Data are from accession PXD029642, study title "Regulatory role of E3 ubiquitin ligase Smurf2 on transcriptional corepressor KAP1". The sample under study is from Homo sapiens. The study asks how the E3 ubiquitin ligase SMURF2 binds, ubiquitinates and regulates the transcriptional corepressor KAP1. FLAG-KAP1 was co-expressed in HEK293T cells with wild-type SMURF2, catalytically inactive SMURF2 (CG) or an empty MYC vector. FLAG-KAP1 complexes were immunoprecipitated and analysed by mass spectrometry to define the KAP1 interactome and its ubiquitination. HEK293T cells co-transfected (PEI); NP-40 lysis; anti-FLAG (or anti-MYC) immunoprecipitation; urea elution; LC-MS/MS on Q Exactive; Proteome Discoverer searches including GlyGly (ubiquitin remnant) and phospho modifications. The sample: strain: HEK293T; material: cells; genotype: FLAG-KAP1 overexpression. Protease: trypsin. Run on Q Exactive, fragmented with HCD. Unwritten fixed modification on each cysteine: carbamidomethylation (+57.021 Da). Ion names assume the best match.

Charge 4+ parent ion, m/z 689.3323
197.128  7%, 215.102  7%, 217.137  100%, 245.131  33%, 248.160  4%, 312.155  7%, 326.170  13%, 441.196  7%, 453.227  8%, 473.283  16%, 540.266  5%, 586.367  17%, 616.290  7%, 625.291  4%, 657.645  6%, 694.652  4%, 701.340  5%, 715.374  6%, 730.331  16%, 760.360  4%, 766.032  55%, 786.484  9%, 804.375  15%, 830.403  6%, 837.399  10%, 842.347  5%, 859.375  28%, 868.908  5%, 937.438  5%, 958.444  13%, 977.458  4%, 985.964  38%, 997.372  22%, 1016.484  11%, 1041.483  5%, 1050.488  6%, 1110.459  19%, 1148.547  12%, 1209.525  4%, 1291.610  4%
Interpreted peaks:
mz,ion
248.160,y2+
715.374,y6+
830.403,y7+
1016.484,y8+
1291.610,y10+
868.908,y14++
937.438,y15++
625.291,y15+++
985.964,y16++
657.645,y16+++
1050.488,y17++
1148.547,y19++
766.032,y19+++
804.375,y20+++
837.399,y21+++
245.131,b2+
977.458,y16-NH3++
1041.483,y17-H2O++
217.137,a2+
197.128,int. PV
215.102,int. VD
312.155,int. VDP
326.170,int. PVE
441.196,int. DPVE
Matches:
* MIVDPVEPHGEMKFQWDLN(-nh3)AWTK (prob. 0.70)
Observed mass: 2753.300 Da